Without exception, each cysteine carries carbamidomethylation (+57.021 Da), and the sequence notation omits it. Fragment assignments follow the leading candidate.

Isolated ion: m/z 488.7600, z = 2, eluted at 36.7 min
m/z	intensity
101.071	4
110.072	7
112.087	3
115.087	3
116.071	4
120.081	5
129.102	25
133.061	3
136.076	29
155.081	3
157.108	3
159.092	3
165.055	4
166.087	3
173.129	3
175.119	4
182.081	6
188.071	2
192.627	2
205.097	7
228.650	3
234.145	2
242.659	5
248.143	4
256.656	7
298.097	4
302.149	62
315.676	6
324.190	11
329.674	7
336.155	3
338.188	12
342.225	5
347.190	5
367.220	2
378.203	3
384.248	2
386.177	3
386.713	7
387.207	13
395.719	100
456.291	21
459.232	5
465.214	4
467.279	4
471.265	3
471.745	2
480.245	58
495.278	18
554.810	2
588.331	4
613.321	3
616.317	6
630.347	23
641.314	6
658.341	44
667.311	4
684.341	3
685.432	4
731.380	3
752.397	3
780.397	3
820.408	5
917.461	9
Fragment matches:
205.097,y1 +W
302.149,y2 +P
465.214,y3 +Y
820.408,y6 +ARQ
384.248,b3 +RAR
256.656,b4(2+) +Q
338.188,b5(2+) +Y
386.713,b6(2+) +P
367.220,b3-NH3
495.278,b4-NH3
248.143,b4-NH3(2+)
658.341,b5-NH3
329.674,b5-NH3(2+)
378.203,b6-NH3(2+)
480.245,precursor-NH3(2+)
101.071,imm Q
112.087,imm R-NH3
136.076,imm Y
159.092,imm W
Candidate: RARQYPW, 0.99
Mods: none | Elemental formula: C45H65N15O10 | Precursor error: +1.6 ppm | Share of listed intensity explained: 45% | Bonds covered: 5 of 6 | Precursor neutral mass: 975.505 Da | Peptide ends: one end was not made by the enzyme

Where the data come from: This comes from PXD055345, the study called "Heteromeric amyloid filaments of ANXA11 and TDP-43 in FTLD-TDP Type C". Sample source (organism): Homo sapiens. Experimental condition: material: prefrontal cortex, sarkosyl-insoluble filament extract; clinical group: FTLD-TDP type C; extract: sarkosyl-insoluble, chymotrypsin digest; fraction: 4. Digest: chymotrypsin. Precursors were fragmented using HCD; instrument: Q Exactive Plus.